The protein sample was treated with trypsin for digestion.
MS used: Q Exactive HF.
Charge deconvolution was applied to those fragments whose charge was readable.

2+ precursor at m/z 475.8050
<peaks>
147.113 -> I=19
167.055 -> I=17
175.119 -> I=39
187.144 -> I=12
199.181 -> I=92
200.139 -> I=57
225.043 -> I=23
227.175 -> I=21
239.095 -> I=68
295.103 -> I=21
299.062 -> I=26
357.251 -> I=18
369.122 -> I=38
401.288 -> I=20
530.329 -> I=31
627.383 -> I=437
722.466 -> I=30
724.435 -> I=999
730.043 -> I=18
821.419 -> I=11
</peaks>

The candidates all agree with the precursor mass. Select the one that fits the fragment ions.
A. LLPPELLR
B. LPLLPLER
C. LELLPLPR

LLPPELLR, candidate A.

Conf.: confident, 99%
Peak identities: 724.44 y6, 627.38 y5, 199.18 a2, 175.12 y1, 530.33 y4, 227.18 b2, 401.29 y3